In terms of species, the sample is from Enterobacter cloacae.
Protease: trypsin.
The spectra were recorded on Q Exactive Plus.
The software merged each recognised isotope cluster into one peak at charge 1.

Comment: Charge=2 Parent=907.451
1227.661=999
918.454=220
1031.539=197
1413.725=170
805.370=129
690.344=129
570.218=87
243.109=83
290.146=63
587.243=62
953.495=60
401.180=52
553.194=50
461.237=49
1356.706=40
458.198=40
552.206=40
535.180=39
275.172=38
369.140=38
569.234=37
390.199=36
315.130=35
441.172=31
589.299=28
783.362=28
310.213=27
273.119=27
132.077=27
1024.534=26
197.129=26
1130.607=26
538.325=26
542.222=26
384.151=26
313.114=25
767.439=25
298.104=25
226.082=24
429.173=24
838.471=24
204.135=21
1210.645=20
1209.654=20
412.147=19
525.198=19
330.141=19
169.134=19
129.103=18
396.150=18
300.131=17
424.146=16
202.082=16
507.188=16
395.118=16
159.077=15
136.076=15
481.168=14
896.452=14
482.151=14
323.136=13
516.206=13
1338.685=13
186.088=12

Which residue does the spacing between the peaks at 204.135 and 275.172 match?
The step is 71.037; alanine (A) has residue mass 71.037 and matches it.

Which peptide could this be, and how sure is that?
ASNQGEPVILDTQADAGK 99%

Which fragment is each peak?
y12+ 1227.661 | y9+ 918.454 | y10+ 1031.539 | y14+ 1413.725 | y8+ 805.370 | y7+ 690.344 | b6-NH3+ 570.218 | int NQ 243.109 | b6+ 587.243 | b4+ 401.180 | y5+ 461.237 | y13+ 1356.706 | b5+ 458.198 | y3+ 275.172 | b6-H2O+ 569.234 | y4+ 390.199 | int QGE 315.130 | b5-NH3+ 441.172 | y6+ 589.299 | b8+ 783.362 | int PVI 310.213 | b3+ 273.119 | int PV 197.129 | y11+ 1130.607 | int PVILD 538.325 | b4-NH3+ 384.151 | int NQGE 429.173 | y2+ 204.135 | y12-NH3+ 1210.645 | y12-H2O+ 1209.654 | int SNQ 330.141 | int PV-CO 169.134 | y1-H2O+ 129.103 | int NQG 300.131 | int SN 202.082 | b2+ 159.077 | b9+ 896.452 | y13-H2O+ 1338.685 | int QG 186.088

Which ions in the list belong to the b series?
b2, b3, b4, b5, b6, b8 and b9.

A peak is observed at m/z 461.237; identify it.
It is y5+ at m/z 461.237: the last 5 residues (ADAGK), charge 1+.

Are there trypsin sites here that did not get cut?
No site was missed.

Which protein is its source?
Septum site-determining protein MinD (minD, A0A7H9JVD0), residues 220 to 237.